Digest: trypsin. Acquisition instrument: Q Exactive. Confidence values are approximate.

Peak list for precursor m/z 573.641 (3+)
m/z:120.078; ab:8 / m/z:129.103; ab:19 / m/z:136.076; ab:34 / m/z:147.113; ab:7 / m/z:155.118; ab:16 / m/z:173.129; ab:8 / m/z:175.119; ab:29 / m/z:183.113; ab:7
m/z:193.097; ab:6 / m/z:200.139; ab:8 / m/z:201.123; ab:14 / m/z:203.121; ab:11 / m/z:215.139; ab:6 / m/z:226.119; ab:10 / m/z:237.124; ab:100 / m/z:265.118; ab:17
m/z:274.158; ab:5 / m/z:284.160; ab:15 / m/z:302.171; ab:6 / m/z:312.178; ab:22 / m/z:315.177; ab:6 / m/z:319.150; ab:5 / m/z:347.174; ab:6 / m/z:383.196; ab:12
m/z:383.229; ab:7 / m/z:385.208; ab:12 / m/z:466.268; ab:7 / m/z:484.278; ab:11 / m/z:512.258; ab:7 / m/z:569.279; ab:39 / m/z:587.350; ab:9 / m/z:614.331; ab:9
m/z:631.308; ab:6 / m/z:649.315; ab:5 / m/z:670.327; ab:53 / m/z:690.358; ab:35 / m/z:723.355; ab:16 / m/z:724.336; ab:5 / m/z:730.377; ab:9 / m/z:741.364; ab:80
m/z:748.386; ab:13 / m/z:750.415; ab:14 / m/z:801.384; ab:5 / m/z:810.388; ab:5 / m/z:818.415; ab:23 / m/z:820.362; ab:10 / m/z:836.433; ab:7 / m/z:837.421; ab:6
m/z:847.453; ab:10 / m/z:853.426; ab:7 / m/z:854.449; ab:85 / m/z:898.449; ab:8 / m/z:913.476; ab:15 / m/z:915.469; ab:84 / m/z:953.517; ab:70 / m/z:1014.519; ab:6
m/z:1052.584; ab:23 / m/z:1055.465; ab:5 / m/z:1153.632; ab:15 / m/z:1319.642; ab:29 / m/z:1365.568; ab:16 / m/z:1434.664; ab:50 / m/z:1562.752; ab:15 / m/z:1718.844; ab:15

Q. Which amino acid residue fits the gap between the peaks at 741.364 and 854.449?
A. The gap comes to 113.085. The residue that fits is leucine or isoleucine (L/I), residue mass 113.084.

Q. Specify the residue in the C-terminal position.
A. It is arginine (R).

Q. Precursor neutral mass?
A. Take the m/z, subtract 1.00728, multiply what remains by 3, and you get 1717.901 Da.

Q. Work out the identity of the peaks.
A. y1 (175.119) | y2 (312.178) | y4 (512.258) | y5 (569.279) | y6 (670.327) | y7 (741.364) | y8 (854.449) | y9 (953.517) | y10 (1052.584) | y11 (1153.632) | b2 (265.118) | y7-H2O (723.355) | y7-NH3 (724.336) | y8-H2O (836.433) | y8-NH3 (837.421) | b6-H2O (649.315) | b7-H2O (748.386) | b8-H2O (847.453) | a2 (237.124) | SL-CO internal (173.129) | SL-H2O internal (183.113) | SL internal (201.123) | LT internal (215.139) | TSL-H2O internal (284.160) | TSL internal (302.171) | imm. Y (136.076)

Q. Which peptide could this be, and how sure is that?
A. TYTSLTVVLATGAEHR
Certainty: 99%
Could also be: -
Likely interfering peptide: MTYYIIGER (2+), giving y5 (587.350) | y6 (750.415) | y7 (913.476) | y8 (1014.519)